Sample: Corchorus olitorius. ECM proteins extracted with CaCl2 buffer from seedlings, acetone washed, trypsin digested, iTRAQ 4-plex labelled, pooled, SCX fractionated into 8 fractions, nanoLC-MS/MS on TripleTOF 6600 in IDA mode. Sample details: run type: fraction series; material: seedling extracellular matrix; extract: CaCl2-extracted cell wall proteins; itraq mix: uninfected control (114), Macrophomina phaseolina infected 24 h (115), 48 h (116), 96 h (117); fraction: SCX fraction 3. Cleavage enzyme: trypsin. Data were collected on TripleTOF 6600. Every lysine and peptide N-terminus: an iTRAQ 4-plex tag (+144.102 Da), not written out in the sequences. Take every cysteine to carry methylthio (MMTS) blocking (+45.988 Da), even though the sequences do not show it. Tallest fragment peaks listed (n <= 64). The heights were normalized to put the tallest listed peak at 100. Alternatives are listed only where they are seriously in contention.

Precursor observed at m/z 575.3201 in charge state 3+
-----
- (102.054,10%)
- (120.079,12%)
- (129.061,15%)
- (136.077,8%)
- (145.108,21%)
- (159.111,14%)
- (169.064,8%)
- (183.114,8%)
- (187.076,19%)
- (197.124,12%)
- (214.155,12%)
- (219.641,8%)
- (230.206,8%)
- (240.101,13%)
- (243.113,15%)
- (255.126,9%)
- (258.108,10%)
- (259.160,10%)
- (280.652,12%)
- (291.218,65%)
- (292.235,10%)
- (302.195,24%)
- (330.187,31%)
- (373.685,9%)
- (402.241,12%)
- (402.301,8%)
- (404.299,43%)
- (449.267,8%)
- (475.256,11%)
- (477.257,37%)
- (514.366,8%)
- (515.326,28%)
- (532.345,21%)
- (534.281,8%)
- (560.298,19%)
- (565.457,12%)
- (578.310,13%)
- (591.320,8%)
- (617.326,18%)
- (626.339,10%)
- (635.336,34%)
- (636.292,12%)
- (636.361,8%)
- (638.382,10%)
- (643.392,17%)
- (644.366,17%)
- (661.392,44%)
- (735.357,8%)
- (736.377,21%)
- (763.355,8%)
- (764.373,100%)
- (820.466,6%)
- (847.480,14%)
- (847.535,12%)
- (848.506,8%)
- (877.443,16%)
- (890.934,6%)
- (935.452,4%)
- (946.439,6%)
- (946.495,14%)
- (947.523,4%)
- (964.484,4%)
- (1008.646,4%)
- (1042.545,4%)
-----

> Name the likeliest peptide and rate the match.
GGAFTGEISVEQIK
Posterior probability: 0.99

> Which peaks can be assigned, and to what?
291.218 [y1] | 404.299 [y2] | 661.392 [y4] | 330.187 [b3] | 477.257 [b4] | 578.310 [b5] | 635.336 [b6] | 764.373 [b7] | 877.443 [b8] | 964.484 [b9] | 515.326 [y3-NH3] | 643.392 [y4-H2O] | 644.366 [y4-NH3] | 560.298 [b5-H2O] | 617.326 [b6-H2O] | 302.195 [a3] | 736.377 [a7] | 258.108 [internal EQ] | 102.054 [Imm-E] | 120.079 [Imm-F] | 145.108 [intact tag]

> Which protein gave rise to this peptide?
Triosephosphate isomerase (COLO4_17255, A0A1R3JDK2), residues 123 to 136.